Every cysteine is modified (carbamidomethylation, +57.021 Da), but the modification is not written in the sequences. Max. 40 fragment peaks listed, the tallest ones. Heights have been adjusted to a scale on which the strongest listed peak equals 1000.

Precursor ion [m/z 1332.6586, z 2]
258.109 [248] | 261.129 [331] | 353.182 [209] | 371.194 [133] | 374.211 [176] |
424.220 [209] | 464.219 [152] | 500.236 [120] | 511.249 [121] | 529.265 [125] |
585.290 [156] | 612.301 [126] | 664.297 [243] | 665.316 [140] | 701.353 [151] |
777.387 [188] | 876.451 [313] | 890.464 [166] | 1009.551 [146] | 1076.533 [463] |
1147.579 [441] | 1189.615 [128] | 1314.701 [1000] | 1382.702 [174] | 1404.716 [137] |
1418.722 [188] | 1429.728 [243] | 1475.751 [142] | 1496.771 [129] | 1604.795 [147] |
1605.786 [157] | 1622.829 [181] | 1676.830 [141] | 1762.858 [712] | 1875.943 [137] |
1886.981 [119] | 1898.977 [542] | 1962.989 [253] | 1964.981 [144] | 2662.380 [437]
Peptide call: EQIASTASISAADTQIGELIAEAMDK at M+1 [90%]
Molecular formula: C111H187N29O44S
Intensity explained: 45%
Neutral mass: 2663.303 Da (M+1 peak)
Stretches of unproven order: E1-Q2, A4-S5, T6-A7, S10-A11, A12-D13, T14-Q15, G17-E18, A21-E22, A23-K26
Explained peaks: 464.219 is y4, 664.297 is y6, 777.387 is y7, 890.464 is y8, 1076.533 is y10, 1189.615 is y11, 1418.722 is y13, 1604.795 is y15, 1762.858 is y17, 1875.943 is y18, 1962.989 is y19, 258.109 is b2, 371.194 is b3, 529.265 is b5, 701.353 is b7, 353.182 is b3-18, 424.220 is b4-18, 511.249 is b5-18, 612.301 is b6-18, 1605.786 is y15+i

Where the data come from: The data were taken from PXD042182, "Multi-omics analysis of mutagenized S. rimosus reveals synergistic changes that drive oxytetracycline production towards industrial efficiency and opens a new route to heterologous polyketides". This sample is of Streptomyces rimosus subsp. rimosus origin. Protease for the digest: trypsin. Instrument = Q Exactive HF. Processing: isotope clusters collapsed and converted to charge 1; other peaks left as measured.